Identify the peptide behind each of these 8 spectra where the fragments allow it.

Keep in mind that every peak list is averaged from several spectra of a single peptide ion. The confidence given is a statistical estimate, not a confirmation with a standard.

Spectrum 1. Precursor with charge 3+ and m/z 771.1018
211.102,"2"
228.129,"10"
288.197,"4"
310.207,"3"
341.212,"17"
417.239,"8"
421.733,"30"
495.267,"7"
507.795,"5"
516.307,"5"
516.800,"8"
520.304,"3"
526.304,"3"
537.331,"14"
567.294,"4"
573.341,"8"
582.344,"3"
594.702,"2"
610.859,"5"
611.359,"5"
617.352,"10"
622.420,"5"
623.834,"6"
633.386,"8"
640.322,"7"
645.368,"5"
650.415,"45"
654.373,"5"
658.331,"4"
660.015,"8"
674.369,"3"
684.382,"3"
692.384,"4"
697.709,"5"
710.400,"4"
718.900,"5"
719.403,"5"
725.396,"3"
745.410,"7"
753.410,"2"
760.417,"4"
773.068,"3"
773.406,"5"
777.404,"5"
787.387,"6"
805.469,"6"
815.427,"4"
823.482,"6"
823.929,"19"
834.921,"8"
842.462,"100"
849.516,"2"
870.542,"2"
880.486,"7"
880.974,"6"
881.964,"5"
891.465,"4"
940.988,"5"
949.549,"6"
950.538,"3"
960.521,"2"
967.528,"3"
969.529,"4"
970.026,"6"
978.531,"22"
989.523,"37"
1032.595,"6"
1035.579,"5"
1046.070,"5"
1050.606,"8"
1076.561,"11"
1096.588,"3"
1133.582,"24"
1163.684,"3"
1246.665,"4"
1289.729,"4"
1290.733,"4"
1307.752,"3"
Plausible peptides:
1. LN(+0.98)LPILPTTTIGSFPQTVELR 0.99
Mods: deamidation on N2 | Molecular formula: C106H175N25O32
Assigned peaks:
288.197 → y2
417.239 → y3
516.307 → y4
617.352 → y5
745.410 → y6
842.462 → y7
421.733 → y7²⁺
989.523 → y8
495.267 → y8²⁺
1076.561 → y9
1133.582 → y10
567.294 → y10²⁺
1246.665 → y11
623.834 → y11²⁺
823.929 → y15²⁺
815.427 → y15-NH3²⁺
211.102 → b2-H2O

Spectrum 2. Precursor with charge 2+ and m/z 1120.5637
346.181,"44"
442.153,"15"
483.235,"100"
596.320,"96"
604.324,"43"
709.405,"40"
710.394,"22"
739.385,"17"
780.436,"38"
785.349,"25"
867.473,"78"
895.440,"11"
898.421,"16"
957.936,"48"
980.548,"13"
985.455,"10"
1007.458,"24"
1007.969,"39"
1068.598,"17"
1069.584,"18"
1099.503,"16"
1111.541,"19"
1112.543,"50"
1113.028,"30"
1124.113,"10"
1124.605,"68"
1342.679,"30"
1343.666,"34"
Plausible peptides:
1. LLVYDYMSMGSLSALLHGNR 0.99
Mods: none | Molecular formula: C99H158N26O29S2
Assigned peaks:
346.181 → y3
483.235 → y4
596.320 → y5
709.405 → y6
780.436 → y7
867.473 → y8
980.548 → y9
1124.605 → y11
1342.679 → y13
957.936 → y17²⁺
1007.458 → y18²⁺
604.324 → b5
898.421 → b7
985.455 → b8
1111.541 → p-H2O²⁺
442.153 → int. YDY
1007.969 → y18²⁺ iso1
1343.666 → y13 iso1

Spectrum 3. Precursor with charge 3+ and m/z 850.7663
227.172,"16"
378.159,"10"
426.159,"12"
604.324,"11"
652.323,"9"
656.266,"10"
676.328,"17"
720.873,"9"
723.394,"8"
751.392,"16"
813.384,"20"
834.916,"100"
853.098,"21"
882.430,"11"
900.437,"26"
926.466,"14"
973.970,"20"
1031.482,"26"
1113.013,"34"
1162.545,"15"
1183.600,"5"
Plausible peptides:
1. LLVYDFMPMGSLSAVLHGNVSSGR 0.90
Mods: none | Molecular formula: C113H180N30O33S2
Assigned peaks:
676.328 → y7
813.384 → y8
926.466 → y9
1183.600 → y12
720.873 → y15²⁺
834.916 → y17²⁺
900.437 → y18²⁺
973.970 → y19²⁺
1031.482 → y20²⁺
1113.013 → y21²⁺
1162.545 → y22²⁺
227.172 → b2
604.324 → b5
751.392 → b6
882.430 → b7
723.394 → a6
378.159 → int. VYD
426.159 → int. YDF

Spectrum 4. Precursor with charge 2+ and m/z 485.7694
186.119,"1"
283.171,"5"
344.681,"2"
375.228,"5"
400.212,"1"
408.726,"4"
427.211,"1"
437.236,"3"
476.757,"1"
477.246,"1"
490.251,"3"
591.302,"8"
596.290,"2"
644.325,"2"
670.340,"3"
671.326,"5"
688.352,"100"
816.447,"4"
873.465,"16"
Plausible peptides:
1. PGKPTDLSR 0.99
Mods: none | Molecular formula: C41H71N13O14
Assigned peaks:
375.228 → y3
490.251 → y4
591.302 → y5
688.352 → y6
344.681 → y6²⁺
816.447 → y7
408.726 → y7²⁺
873.465 → y8
437.236 → y8²⁺
283.171 → b3
596.290 → b6
670.340 → y6-H2O
671.326 → y6-NH3
400.212 → y7-NH3²⁺
476.757 → p-H2O²⁺
477.246 → p-NH3²⁺
186.119 → int. GK
427.211 → int. PTDL

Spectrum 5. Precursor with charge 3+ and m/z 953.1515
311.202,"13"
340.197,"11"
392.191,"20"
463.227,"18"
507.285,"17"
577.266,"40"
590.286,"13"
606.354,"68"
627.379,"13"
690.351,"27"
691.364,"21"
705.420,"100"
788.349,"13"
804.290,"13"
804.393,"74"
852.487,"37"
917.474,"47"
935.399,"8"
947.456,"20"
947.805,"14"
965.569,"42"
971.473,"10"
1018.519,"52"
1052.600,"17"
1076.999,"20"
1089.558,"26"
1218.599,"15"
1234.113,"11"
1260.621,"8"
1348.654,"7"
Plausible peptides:
1. PAAVPAVVFLSGGQSEEEATLNLNAMNK 0.99
Mods: none | Molecular formula: C124H201N33O42S
Assigned peaks:
392.191 → y3
463.227 → y4
577.266 → y5
690.351 → y6
804.393 → y7
917.474 → y8
1018.519 → y9
1089.558 → y10
1218.599 → y11
1076.999 → y20²⁺
507.285 → b6
606.354 → b7
705.420 → b8
852.487 → b9
965.569 → b10
1052.600 → b11
947.456 → p-NH3³⁺
627.379 → int. PAVVFL
691.364 → y6 iso1
947.805 → p-NH3³⁺ iso1

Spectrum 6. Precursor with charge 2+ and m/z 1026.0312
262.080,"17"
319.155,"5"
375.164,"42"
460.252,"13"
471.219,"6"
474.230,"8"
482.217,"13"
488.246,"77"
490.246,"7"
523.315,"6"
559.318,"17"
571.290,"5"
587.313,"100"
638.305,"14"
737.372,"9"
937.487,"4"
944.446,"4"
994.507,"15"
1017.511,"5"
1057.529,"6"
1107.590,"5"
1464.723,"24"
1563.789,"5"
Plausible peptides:
1. NM(+15.99)IIVPEMIGSIVGVYN(+0.98)GK 0.99
Mods: oxidation on M2 and deamidation on N17 | Molecular formula: C91H151N21O28S2
Assigned peaks:
319.155 → y3
482.217 → y4
638.305 → y6
737.372 → y7
937.487 → y9
994.507 → y10
1107.590 → y11
1464.723 → y14
1563.789 → y15
262.080 → b2
375.164 → b3
488.246 → b4
587.313 → b5
944.446 → b8
1057.529 → b9
471.219 → b4-NH3
523.315 → b5-CH4SO
460.252 → a4
559.318 → a5
1017.511 → p-NH3²⁺

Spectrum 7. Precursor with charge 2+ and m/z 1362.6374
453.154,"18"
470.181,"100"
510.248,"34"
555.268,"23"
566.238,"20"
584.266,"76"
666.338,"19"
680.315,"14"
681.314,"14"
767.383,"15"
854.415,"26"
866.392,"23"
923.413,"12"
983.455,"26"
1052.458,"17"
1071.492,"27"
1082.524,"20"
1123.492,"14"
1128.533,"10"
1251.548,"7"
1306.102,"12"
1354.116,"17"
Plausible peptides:
1. NPEEIPWGEAGAEYVVESTGVFTDK 0.99
Mods: none | Molecular formula: C122H178N28O43
Assigned peaks:
510.248 → y4
666.338 → y6
767.383 → y7
854.415 → y8
983.455 → y9
1082.524 → y10
1071.492 → y20²⁺
470.181 → b4
680.315 → b6
866.392 → b7
923.413 → b8
1052.458 → b9
1123.492 → b10
1251.548 → b12
453.154 → b4-NH3
566.238 → b5-NH3
1354.116 → p-NH3²⁺

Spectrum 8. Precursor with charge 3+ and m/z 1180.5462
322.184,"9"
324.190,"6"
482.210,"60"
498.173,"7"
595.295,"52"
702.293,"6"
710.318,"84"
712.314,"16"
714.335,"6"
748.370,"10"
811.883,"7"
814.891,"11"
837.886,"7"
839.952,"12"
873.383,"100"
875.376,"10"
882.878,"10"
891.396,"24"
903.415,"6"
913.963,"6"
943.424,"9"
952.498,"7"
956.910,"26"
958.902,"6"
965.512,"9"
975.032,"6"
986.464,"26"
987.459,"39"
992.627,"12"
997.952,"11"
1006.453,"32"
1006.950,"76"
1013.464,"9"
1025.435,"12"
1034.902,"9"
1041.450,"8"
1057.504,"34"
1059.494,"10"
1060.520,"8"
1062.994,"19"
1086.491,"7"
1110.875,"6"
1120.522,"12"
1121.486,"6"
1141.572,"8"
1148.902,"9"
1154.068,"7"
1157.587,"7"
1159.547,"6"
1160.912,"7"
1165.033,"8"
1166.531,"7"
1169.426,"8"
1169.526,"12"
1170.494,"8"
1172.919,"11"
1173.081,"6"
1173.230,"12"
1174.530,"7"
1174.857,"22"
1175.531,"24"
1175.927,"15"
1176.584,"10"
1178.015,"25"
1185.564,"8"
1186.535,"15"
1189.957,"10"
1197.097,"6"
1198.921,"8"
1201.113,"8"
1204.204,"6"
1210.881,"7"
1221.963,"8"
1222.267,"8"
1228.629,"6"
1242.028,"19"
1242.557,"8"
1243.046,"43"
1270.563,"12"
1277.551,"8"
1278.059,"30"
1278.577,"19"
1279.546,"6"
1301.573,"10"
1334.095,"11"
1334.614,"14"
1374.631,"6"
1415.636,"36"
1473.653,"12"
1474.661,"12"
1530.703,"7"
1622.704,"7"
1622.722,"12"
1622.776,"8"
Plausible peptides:
1. N(+0.98)ATLSVHQLVENADQC(+57.02)MVLDNEALYDIC(+57.02)FR 0.75
2. NATLSVHQ(+0.98)LVENADQC(+57.02)MVLDNEALYDIC(+57.02)FR 0.10
3. NATLSVHQLVEN(+0.98)ADQC(+57.02)MVLDNEALYDIC(+57.02)FR 0.05
4. something else 0.10
The peaks do not settle the modification site.
Assigned peaks (top candidate):
322.184 → y2
482.210 → y3
595.295 → y4
710.318 → y5
873.383 → y6
986.464 → y7
1057.504 → y8
1186.535 → y9
1415.636 → y11
965.512 → b9
891.396 → b16²⁺
956.910 → b17²⁺
1006.453 → b18²⁺
1062.994 → b19²⁺
1120.522 → b20²⁺
1242.028 → b22²⁺
1277.551 → b23²⁺
1334.095 → b24²⁺
1169.526 → y9-NH3
1279.546 → y21-NH3²⁺
1176.584 → b11-NH3
882.878 → b16-NH3²⁺
997.952 → b18-NH3²⁺
1174.530 → p-H2O³⁺
1174.857 → p-NH3³⁺
1006.950 → b18²⁺ iso1
1334.614 → b24²⁺ iso1

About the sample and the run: The biological source of the sample is Zea mays. Fragmentation method: CID.